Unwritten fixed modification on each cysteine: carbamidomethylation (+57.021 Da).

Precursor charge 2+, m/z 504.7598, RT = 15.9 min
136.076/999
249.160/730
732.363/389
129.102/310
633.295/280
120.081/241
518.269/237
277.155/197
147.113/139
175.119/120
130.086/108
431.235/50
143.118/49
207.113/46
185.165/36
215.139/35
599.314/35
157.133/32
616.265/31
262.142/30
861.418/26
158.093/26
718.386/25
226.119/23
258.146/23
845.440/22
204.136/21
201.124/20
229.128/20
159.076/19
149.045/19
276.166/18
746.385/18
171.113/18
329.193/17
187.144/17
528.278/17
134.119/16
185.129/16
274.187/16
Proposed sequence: YIVN(+0.98)SGGAAR
Chance of being right: 99%
Runners-up: nothing close
Explained intensity: 69% | Backbone bonds with an ion: 6 of 9 | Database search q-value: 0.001 | Neutral mass: 1007.505 Da | Stretches of unproven order: G6-A9
Peak assignments:
m/z 136.076: imm(Y)
m/z 158.093: y1-NH3+
m/z 175.119: y1+
m/z 229.128: y2-NH3+
m/z 249.160: a2+
m/z 277.155: b2+
m/z 431.235: y5+
m/z 518.269: y6+
m/z 616.265: y7-NH3+
m/z 633.295: y7+
m/z 732.363: y8+
m/z 845.440: y9+

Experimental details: Protease: trypsin. The measurements used Q Exactive HF as the mass spectrometer and HCD for fragmentation.